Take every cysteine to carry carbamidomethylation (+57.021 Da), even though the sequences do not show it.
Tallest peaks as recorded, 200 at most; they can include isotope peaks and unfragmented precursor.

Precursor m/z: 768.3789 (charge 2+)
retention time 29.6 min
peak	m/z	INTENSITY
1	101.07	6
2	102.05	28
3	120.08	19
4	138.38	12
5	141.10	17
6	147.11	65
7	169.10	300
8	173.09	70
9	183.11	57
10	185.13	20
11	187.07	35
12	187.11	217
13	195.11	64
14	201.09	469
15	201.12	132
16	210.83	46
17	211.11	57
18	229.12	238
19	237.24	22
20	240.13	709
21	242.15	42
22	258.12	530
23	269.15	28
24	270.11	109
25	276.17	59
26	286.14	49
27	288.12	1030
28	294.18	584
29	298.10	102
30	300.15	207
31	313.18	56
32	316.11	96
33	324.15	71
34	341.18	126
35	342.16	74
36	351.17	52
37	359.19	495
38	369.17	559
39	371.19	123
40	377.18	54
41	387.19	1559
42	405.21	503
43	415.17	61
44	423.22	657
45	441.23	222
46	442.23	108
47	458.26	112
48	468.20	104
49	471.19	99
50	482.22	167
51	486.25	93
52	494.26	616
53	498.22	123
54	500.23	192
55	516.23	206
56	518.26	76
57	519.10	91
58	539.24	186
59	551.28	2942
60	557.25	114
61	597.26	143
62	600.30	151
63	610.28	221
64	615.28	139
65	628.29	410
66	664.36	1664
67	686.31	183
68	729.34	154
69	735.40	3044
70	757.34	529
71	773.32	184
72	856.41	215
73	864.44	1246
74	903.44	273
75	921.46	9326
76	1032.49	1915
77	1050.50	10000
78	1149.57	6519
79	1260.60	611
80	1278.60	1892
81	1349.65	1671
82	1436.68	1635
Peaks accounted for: 1050.50 -> y10, 921.46 -> y9, 1149.57 -> y11, 735.40 -> y7, 551.28 -> y5, 1032.49 -> y10-H2O, 1349.65 -> y13, 664.36 -> y6, 1436.68 -> y14, 387.19 -> b4, 864.44 -> y8, 288.12 -> int. SAE, 240.13 -> b3-H2O, 423.22 -> y3, 494.26 -> y4, 1260.60 -> y12-H2O, 294.18 -> y2, 405.21 -> y3-H2O, 359.19 -> a4, 201.09 -> int. AE, 169.10 -> b2-H2O, 229.12 -> int. EV, 187.11 -> b2, 300.15 -> int. AEV, 201.12 -> int. EV-CO, 371.19 -> int. GEAL, 458.26 -> a5, 270.11 -> int. SAE-H2O, 298.10 -> int. EGE-H2O, 316.11 -> int. EGE, 486.25 -> b5, 173.09 -> int. AE-CO, 147.11 -> y1, 276.17 -> y2-H2O, 211.11 -> int. EV-H2O, 313.18 -> int. ALGA, 286.14 -> int. VEG, 242.15 -> int. ALG, 187.07 -> int. EG, 102.05 -> imm E, 185.13 -> int. AL, 120.08 -> imm F
First choice: VSAEVEGEALGAEFK
Certainty: 0.99
Also possible: nothing close
Molecular formula: C67H106N16O25
Monoisotopic mass: 1534.7515 Da
Explained intensity: 86%
Cleavages seen: 13 of 14
Protein: 40S ribosomal protein S6 (PPAR00522_LOCUS1364, A0A7S0UK36)
Measured neutral mass: 1534.743 Da

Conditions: The sample was sourced from Polytomella sp. SAG 198.80. Sample details: strain: SAG 198.80; material: cells; medium: HAP medium with acetate (1 gC/L); time: exponential growth phase. Proteolysis: trypsin. The spectra were recorded on Q Exactive HF.